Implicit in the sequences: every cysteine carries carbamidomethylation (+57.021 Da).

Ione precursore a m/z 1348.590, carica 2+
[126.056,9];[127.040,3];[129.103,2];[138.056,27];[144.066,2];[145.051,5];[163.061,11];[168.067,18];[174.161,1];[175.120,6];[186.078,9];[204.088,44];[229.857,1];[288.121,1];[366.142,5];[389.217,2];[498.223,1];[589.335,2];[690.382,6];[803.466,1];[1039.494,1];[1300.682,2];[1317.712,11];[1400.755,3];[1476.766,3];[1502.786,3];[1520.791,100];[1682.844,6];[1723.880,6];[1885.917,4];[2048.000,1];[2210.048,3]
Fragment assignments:
y1: 175.120
y3: 389.217
y5: 589.335
y6: 690.382
y7: 803.466
b3: 288.121
b5-NH3: 498.223
oxonium HexNAc fragment: 138.056
oxonium HexNAc fragment: 144.066
oxonium HexNAc-2H2O: 168.067
oxonium HexNAc-H2O: 186.078
oxonium HexNAc: 204.088
oxonium HexHexNAc: 366.142
Y0: 1317.712
Y1: 1520.791
Y2: 1723.880
Y3: 1885.917
Y5: 2210.048
Peptide matches:
1. TGEIN[Glycan:HexNAc2Hex6]ITSIVDR	very likely
Mods: an N-glycan of composition HexNAc2Hex6 on N5
Chemical formula: C107H182N18O61
Theoretical neutral mass: 2695.1693 Da
Intensity explained: 83%
Protein: Desmoglein-1 (DSG1, Q02413)
Position in protein: 106-117
Neutral mass: 2695.165 Da

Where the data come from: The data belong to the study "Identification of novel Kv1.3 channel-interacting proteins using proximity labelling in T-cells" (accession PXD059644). Sample source (organism): Homo sapiens. Recorded for this sample: strain: Jurkat clone E6-1; material: cells; medium: RPMI-1640 with 10% FBS. Proteolytic enzyme: trypsin. The data come from Q Exactive. Where isotope peaks gave a fragment's charge, it was converted to its singly charged m/z.